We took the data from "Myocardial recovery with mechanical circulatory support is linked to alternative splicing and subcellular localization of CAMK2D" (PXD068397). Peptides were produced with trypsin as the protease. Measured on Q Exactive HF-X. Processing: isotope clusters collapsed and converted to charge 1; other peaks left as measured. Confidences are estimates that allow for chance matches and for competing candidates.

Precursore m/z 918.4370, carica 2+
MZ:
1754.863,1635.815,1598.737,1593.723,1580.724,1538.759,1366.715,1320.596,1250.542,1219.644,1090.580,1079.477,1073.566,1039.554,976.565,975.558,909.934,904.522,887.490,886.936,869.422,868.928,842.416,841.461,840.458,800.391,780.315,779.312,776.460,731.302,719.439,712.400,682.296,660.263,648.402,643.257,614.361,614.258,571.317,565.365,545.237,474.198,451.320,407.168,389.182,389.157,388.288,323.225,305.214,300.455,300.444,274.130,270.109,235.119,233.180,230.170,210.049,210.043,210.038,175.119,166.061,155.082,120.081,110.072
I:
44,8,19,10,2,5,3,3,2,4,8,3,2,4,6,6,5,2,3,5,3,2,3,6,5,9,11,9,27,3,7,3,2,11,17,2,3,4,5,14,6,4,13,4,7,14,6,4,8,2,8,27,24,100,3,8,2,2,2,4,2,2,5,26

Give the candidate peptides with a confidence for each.
1. HPGDFGADAQGAM(ox)NK(tmtpro) | almost certain

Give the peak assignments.
mz,ion
110.072,imm. H
120.081,imm. F
155.082,internal-PG
235.119,b2
270.109,internal-PGD
274.130,b3-H2O
305.214,tag ion
389.157,b4-H2O
407.168,b4
451.320,y1
474.198,internal-PGDFG
545.237,internal-PGDFGA
565.365,y2
648.402,y3-CH4SO
682.296,b7
712.400,y3
719.439,y4-CH4SO
776.460,y5-CH4SO
779.312,b8-H2O
840.458,y5
904.522,y6-CH4SO
909.934,precursor-NH3++
975.558,y7-CH4SO
976.565,y7-CH4SO iso1
1039.554,y7
1090.580,y8-CH4SO

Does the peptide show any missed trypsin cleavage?
No missed cleavages.

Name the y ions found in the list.
y1, y2, y3, y5 and y7.